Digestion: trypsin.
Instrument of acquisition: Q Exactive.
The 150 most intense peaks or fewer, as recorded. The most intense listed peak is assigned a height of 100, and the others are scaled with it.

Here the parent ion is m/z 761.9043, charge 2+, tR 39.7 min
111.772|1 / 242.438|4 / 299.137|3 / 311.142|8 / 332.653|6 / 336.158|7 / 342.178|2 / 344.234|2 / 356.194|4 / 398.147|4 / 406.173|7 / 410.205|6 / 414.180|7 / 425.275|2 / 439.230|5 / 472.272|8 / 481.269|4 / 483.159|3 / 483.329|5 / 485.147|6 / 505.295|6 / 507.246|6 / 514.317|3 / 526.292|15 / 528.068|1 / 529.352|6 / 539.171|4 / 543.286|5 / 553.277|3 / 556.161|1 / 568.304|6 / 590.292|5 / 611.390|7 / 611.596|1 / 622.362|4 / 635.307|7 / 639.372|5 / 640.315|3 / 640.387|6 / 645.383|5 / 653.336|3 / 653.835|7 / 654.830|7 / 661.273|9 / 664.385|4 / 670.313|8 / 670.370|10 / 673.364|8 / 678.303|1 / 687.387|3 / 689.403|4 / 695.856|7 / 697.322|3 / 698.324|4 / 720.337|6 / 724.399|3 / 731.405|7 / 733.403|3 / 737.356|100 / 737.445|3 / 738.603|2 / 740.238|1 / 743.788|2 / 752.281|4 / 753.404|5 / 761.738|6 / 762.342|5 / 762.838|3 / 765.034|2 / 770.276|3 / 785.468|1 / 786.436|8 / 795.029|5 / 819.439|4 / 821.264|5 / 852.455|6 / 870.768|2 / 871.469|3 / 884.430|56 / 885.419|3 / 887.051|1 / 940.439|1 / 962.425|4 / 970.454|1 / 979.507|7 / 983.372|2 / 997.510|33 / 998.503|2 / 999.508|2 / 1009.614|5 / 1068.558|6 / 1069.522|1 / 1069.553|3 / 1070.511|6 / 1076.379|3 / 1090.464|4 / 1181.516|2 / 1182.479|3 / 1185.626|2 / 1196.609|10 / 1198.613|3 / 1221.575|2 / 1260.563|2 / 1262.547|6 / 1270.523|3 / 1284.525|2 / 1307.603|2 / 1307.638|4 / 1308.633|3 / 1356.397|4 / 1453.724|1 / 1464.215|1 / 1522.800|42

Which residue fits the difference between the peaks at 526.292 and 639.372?
The match is leucine or isoleucine (L/I): gap 113.080, residue mass 113.084.

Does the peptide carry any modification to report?
None to report.

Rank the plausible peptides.
VVQQALFPSNTYR
Estimated confidence: 99%

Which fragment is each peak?
737.356: y6; 884.430: y7; 1522.800: p; 997.510: y8; 526.292: b5; 1196.609: y10; 786.436: b7; 653.835: y11-H2O++; 611.390: a6; 979.507: y8-H2O; 720.337: y6-NH3; 1068.558: y9; 439.230: y3; 639.372: b6; 590.292: y10-NH3++; 753.404: p-NH3++; 356.194: internal VQQ; 622.362: b6-NH3; 1307.638: y11-NH3; 1308.633: y11-NH3 iso1; 299.137: internal PSN; 640.315: y5; 553.277: y4; 1069.553: y9 iso1; 1185.626: b11

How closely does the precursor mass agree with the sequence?
Theoretical m/z = 761.9043, thus error = 0.0 ppm.

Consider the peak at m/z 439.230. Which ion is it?
The ion observed at m/z 439.230 is y3. It represents the last 3 residues (TYR), charge 1+.

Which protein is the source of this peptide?
Peptidase M16C associated domain-containing protein (CHLRE_01g020918v5, A0A2K3E651), residues 264 to 276.